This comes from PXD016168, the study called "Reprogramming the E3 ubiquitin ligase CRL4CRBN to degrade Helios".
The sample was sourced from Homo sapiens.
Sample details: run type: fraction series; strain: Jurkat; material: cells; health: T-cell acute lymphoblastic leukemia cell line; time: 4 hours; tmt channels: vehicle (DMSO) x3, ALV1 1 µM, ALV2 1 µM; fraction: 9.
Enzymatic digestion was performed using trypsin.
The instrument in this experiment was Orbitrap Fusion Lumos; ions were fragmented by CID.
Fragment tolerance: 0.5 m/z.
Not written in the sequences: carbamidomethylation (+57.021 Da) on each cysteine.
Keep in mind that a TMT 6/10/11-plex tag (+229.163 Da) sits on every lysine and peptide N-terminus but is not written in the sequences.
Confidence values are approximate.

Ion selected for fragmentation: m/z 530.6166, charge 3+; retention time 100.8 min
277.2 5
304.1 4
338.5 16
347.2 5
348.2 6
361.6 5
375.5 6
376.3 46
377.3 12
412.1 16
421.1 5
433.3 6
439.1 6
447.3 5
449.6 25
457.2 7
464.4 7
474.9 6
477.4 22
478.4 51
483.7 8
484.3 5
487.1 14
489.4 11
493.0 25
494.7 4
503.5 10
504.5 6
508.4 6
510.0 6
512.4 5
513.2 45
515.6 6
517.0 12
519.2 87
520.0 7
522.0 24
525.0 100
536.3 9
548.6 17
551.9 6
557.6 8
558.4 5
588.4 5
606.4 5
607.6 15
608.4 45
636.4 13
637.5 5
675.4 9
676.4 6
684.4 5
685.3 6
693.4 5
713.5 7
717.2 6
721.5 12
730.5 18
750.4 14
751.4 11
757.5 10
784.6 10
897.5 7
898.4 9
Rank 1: M[+15.9949]MEIFSETK 0.60; MM[+15.9949]EIFSETK 0.35
The fragments leave the site open.
Protein: Meiotic nuclear division protein 1 homolog (MND1, Q9BWT6); Position in protein: 16-24; Protein's organism: Homo sapiens; Observed mass: 1588.828 Da
Fragment ions (top candidate): y4++ = 347.2, y1 = 376.3, b5++ = 449.6, y2 or y6++ = 477.4, b6++ = 493.0, b2 = 508.4, precursor-H2O+++ = 525.0, b7++ = 557.6, y3-H2O = 588.4, y3 = 606.4, y8++ = 607.6, y4 = 693.4, b4 = 750.4, b5 = 897.5